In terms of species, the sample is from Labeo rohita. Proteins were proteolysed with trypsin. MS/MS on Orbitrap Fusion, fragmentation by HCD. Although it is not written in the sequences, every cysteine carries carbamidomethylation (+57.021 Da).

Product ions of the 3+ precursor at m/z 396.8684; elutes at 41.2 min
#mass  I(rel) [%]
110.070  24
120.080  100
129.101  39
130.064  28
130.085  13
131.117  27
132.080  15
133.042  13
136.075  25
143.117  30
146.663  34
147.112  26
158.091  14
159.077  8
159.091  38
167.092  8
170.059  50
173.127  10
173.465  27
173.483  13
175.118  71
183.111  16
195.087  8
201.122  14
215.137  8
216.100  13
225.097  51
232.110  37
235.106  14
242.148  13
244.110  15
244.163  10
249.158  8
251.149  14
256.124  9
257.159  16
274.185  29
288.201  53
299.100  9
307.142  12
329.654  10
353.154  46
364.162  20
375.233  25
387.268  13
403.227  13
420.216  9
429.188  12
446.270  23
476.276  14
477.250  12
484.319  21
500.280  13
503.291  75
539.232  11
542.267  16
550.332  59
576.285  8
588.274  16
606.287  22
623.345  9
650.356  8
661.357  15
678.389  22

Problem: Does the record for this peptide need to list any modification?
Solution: No modifications to list.

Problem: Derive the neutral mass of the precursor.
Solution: 1187.583 Da, obtained as 3 × (m/z − 1.00728).

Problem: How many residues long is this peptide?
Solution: It contains 10 residues.

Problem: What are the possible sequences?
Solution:
1) SHQWFGATVR (99%)

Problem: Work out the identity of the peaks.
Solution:
  175.12 y1
  274.19 y2
  375.23 y3
  446.27 y4
  503.29 y5
  650.36 y6
  225.10 b2
  353.15 b3
  539.23 b4
  158.09 y1-NH3
  257.16 y2-NH3
  110.07 imm H
  120.08 imm F
  159.09 imm W

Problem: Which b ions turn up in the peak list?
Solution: b2, b3 and b4.

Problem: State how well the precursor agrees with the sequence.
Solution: theoretical_mz=396.8685; error=-0.2 ppm.

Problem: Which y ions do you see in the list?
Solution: y1, y2, y3, y4, y5 and y6.